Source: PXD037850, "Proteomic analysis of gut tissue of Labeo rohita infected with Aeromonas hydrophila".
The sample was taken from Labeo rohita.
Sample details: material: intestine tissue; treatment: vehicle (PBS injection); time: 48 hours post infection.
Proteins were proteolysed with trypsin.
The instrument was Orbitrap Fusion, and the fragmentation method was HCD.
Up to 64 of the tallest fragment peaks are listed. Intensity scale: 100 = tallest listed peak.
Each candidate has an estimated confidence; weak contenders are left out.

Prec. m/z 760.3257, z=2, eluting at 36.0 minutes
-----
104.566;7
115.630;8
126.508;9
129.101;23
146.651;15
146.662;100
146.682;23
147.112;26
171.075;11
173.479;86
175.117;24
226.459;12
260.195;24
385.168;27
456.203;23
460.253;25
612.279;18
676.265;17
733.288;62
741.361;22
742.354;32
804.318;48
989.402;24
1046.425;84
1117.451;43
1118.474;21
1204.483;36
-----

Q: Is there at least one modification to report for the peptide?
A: Yes, the peptide has carbamidomethylation on C13.

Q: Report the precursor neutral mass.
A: 1518.637 Da, i.e. (m/z − 1.00728) × 2.

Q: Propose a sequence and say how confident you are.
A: DSLSAGGQAGPEC[+57.0215]DR
Chance of being right: 0.99
Close rivals: none found

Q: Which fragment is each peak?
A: 175.117 is y_1+ | 676.265 is y_5+ | 733.288 is y_6+ | 804.318 is y_7+ | 989.402 is y_9+ | 1046.425 is y_10+ | 1117.451 is y_11+ | 1204.483 is y_12+ | 385.168 is b_4-H2O+ | 456.203 is b_5-H2O+

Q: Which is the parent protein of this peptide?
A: Sorbin and SH3 domain-containing 1-like isoform X1 (ROHU_036382, A0A498N6L4), residues 1052 to 1066; number of other genes with the same peptide: 1.

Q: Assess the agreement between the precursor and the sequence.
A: The m/z calculates to 760.3257, so the error is 0.0 ppm.

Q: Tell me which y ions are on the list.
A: y1, y5, y6, y7, y9, y10, y11 and y12.